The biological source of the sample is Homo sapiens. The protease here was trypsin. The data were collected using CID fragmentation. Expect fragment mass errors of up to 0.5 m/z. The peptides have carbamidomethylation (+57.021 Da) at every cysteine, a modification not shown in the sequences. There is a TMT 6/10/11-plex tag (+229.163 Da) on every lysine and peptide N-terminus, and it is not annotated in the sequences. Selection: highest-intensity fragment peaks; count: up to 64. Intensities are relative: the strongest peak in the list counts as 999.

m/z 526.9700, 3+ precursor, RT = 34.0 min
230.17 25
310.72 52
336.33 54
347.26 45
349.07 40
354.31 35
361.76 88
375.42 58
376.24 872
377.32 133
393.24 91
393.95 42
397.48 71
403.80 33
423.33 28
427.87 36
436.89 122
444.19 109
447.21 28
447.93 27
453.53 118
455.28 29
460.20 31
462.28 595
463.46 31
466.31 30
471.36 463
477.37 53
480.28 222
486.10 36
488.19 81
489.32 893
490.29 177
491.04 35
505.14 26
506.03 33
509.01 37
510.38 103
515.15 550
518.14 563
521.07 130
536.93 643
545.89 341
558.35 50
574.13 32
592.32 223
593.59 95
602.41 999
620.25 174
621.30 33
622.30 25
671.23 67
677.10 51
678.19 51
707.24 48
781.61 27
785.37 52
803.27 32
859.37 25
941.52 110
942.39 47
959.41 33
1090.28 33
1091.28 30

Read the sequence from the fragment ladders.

The precursor appears at m/z 526.9700 with charge 3+; its neutral mass is 1577.888 Da.

We read the y series from the C-terminus, starting from water plus a proton (19.018):
y1 376.24: +357.22 = K(+229.16)
y2 489.32: +113.08 = L/I
y3 620.25: +130.93 = M
Taking the last y ion from MH+ leaves 958.65 = a stretch that the mass alone does not identify

The b-ion series, read from the N-terminus, with a start of 1.007 (one proton):
b? 558.35: +557.34 = a stretch that the mass alone does not identify
b? 671.23: +112.88 = L/I
b? 785.37: +114.14 = N
b? 959.41: +174.04 = tentatively S + S
Between the last b ion and the whole peptide (MH+ - H2O): 601.47 = a stretch that the mass alone does not identify

What the steps support is {557.34}LN{174.04}MLK; they leave the rest open. L = Leu or Ile.

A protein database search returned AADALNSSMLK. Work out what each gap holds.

[TMT6plex]-AADA weighs 557.301, for the gap of 557.34.
SS weighs 174.064, for the gap of 174.04.
The peptide's calculated mass is 1577.885 Da.

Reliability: almost certain, 99%
Peak labels: 602.41 (b10++ or y3-H2O+); 489.32 (y2+); 376.24 (y1+); 536.93 (b9-H2O++); 471.36 (y2-H2O+ or b8-H2O++); 545.89 (b9++); 480.28 (b8++); 490.29 (y2+ isotope); 620.25 (y3+); 377.32 (y1+ isotope); 521.07 (prec-H2O+++); 436.89 (b7++); 941.52 (b8-H2O+); 593.59 (b10-H2O++); 393.24 (b6++); 671.23 (b5+); 336.33 (b5++); 785.37 (b6+); 558.35 (b4+); 942.39 (b8-H2O+ isotope); 959.41 (b8+); 621.30 (y3+ isotope)